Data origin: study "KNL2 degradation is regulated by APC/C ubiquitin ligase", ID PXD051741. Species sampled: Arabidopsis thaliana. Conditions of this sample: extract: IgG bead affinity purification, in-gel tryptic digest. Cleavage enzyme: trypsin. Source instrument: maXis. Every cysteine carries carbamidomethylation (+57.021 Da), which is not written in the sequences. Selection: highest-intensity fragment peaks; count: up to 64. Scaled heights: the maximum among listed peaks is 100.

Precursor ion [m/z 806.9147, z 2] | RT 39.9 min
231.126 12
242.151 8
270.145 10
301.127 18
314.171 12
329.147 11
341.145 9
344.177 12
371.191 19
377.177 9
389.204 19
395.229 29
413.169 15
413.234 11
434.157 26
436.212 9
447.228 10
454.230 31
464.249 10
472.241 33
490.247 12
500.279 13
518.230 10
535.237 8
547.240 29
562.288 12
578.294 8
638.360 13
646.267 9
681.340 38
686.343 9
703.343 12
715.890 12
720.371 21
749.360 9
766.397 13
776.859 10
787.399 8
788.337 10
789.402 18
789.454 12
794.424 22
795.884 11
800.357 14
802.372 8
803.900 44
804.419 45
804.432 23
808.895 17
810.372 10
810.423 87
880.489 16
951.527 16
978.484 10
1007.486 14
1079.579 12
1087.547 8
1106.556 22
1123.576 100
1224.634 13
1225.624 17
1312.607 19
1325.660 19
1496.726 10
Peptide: SSITTPLLHQSTDNV, highly likely
Mods: none | Chemical formula: C68H113N19O26 | Error: +2.7 ppm | Intensity explained: 26% | Bond coverage: 5 of 14 | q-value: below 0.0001 | Organism: Arabidopsis thaliana | Neutral mass: 1611.815 Da | Order not fixed by the main ion series: S1-I3, P6-L8, H9-Q10, S11-V15
Assignments:
* 535.237 = y5
* 800.357 = y7
* 1123.576 = y10
* 562.288 = y10^2
* 1224.634 = y11
* 1325.660 = y12
* 389.204 = b4
* 490.247 = b5
* 329.147 = y3-H2O
* 646.267 = y6-NH3
* 1106.556 = y10-NH3
* 270.145 = b3-H2O
* 371.191 = b4-H2O
* 472.241 = b5-H2O